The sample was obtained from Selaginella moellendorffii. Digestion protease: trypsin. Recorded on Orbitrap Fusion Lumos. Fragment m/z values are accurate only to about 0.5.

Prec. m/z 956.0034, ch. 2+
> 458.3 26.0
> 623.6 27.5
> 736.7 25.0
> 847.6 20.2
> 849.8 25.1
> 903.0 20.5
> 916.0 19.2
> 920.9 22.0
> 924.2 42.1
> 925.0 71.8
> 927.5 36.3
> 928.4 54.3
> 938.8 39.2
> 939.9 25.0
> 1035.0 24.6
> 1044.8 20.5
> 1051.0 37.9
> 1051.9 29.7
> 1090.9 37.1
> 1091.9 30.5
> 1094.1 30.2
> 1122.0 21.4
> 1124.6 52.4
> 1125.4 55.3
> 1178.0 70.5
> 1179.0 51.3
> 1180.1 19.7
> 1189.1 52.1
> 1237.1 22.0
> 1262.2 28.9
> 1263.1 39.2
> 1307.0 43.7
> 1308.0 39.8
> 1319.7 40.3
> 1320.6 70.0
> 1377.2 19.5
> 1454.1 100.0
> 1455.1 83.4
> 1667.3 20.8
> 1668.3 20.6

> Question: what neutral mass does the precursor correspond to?
1909.992 Da, the result of (m/z minus 1.00728) times 2.

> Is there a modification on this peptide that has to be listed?
Yes. Present: oxidation on M2.

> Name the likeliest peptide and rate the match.
PM[Oxidation]NVFESGAILLYLAEK (99%)

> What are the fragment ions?
ion	m/z
y_13	1454.1
y_13 isotope	1455.1
y_11	1178.0
y_11 isotope	1179.0
y_12	1307.0
y_12 isotope	1308.0
y_10	1090.9
y_10 isotope	1091.9
y_5	623.6
b_4	458.3
y_7	849.8
y_6	736.7
b_10-H2O	1044.8